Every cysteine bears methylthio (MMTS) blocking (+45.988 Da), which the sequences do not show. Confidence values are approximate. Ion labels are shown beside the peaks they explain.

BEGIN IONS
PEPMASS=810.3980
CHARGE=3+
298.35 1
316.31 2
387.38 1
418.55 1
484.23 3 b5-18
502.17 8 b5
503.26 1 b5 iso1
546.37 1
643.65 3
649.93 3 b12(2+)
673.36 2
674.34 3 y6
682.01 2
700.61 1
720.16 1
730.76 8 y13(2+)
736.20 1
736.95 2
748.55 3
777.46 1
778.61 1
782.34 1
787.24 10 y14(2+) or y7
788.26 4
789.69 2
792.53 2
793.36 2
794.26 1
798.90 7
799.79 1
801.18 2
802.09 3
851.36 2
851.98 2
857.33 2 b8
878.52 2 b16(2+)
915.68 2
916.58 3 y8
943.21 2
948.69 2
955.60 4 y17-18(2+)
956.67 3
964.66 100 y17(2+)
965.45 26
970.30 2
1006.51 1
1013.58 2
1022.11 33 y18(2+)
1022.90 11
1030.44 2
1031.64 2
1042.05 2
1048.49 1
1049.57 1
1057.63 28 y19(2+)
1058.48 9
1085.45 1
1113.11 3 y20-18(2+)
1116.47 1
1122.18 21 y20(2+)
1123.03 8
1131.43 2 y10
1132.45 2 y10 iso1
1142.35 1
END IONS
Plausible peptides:
* GEEADPEEIRTATNELQQASLK, probability 99%
Chemical formula: C100H165N29O41 | Calculated monoisotopic mass: 2428.1718 Da

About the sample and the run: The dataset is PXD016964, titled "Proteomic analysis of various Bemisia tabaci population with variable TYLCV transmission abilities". The sample under study is from Bemisia tabaci. The digesting enzyme was trypsin. Run on LTQ Orbitrap Velos. Fragments were measured at unit resolution, so match them within 0.5 m/z.